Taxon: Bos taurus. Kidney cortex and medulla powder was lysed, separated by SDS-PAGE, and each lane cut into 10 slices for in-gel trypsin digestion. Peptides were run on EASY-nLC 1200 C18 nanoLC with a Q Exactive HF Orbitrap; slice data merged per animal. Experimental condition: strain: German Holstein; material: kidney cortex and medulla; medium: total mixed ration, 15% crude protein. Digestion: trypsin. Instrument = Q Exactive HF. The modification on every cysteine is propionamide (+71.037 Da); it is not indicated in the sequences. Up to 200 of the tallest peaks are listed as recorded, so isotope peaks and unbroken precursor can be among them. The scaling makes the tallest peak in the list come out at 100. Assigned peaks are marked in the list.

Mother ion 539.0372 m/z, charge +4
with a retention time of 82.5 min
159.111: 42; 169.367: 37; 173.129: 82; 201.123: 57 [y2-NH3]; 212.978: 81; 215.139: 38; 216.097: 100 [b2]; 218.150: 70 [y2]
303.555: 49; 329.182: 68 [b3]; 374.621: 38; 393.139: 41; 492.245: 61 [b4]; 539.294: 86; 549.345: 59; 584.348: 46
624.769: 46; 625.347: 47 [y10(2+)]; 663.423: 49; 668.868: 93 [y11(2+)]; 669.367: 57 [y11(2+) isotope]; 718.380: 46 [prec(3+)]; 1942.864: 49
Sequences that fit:
1. SQLYPEVSLEEFRPFLAK (90%)
Molecular formula: C101H153N23O29 | Theoretical neutral mass: 2152.1205 Da | Precursor mass error: -0.4 ppm | Share of listed intensity explained: 45% | Bonds covered: 6 of 17 | Observed mass: 2152.120 Da | Residues the ladder does not order: S1-Q2, P5-V7, L9-L16, A17-K18